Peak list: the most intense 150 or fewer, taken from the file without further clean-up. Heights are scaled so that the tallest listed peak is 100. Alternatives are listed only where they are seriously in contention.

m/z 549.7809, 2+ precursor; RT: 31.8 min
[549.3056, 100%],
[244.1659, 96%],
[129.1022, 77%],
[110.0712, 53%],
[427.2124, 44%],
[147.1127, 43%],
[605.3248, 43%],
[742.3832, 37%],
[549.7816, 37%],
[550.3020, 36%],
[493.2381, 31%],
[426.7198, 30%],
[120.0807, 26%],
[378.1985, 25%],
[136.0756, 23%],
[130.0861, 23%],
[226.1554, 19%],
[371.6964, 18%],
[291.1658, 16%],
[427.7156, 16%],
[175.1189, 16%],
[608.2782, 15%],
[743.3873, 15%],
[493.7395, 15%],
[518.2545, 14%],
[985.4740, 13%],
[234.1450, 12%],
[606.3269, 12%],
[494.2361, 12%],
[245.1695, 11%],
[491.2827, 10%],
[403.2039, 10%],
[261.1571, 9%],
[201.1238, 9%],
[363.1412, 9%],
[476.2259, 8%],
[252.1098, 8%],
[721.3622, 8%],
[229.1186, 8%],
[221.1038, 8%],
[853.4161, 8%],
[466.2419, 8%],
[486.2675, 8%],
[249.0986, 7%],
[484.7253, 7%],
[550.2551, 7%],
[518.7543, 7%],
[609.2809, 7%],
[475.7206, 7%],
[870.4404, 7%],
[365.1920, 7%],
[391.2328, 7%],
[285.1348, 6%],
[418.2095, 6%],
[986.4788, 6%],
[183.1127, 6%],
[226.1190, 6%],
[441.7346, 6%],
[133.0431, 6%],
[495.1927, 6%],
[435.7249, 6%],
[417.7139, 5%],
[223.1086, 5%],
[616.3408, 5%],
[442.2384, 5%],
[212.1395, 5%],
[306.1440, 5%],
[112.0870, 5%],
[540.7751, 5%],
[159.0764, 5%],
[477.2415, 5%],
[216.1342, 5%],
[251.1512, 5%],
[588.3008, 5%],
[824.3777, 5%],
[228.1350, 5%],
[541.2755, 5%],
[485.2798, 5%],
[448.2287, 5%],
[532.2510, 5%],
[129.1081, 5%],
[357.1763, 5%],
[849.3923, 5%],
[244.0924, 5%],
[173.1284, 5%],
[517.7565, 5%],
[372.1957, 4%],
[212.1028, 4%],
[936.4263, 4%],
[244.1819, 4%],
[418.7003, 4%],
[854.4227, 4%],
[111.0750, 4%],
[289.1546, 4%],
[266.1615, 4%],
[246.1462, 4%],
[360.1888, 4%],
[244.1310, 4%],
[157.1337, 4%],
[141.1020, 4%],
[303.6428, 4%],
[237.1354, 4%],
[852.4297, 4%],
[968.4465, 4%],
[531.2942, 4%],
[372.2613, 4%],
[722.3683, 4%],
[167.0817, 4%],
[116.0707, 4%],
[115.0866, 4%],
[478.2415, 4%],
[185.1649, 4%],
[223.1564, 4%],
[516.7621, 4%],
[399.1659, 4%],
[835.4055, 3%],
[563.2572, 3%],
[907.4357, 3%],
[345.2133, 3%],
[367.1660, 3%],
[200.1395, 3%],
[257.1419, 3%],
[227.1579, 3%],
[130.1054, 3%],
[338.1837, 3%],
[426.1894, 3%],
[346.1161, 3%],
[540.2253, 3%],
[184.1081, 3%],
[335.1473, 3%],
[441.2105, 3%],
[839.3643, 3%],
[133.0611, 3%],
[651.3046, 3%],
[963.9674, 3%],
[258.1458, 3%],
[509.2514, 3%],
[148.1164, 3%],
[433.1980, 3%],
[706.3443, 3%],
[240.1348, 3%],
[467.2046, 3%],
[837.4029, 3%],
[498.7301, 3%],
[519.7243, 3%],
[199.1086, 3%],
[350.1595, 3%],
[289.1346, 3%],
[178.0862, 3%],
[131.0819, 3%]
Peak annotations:
y1-18: 129.10
imm. H: 110.07
y8-17^2: 427.21
y1: 147.11
y6: 605.32
y7: 742.38
precursor^2: 549.78
y9^2: 493.24
y8-18^2: 426.72
y4: 378.20
y1-17: 130.09
y7^2: 371.70
y3: 291.17
y8-17^2 M+1: 427.72
b5: 608.28
y7 M+1: 743.39
y9^2 M+1: 493.74
y9: 985.47
y2: 234.15
y6 M+1: 606.33
y5: 491.28
a2: 201.12
b4-18: 476.23
internal-HN: 252.11
b6: 721.36
b2: 229.12
y8-17: 853.42
y9-17^2: 484.73
b5 M+1: 609.28
y8: 870.44
internal-HNI: 365.19
y9 M+1: 986.48
internal-DQHN: 495.19
y8^2: 435.72
precursor-18^2: 540.78
y2-18: 216.13
y6-17: 588.30
internal-NI: 228.14
precursor-18^2 M+1: 541.28
b3: 357.18
internal-DQ: 244.09
y7^2 M+1: 372.20
y8-17 M+1: 854.42
imm. H M+1: 111.08
y5^2: 246.15
y4-18: 360.19
y8-18: 852.43
y9-17: 968.45
b6 M+1: 722.37
internal-NI-28: 200.14
y1-18 M+1: 130.11
internal-ISG: 258.15
y1 M+1: 148.12
internal-ISG-18: 240.13
Peptide candidates:
  LDQHNISGSK | near certain
Chemical formula: C45H75N15O17; Error: +0.6 ppm; Intensity explained: 51%; Cleavages seen: 9 of 9; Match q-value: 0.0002; Precursor neutral mass: 1097.547 Da; Residues the ladder does not order: none

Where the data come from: Proteins were proteolysed with trypsin. For these measurements the instrument was Orbitrap Exploris 480 and fragmentation was done by HCD.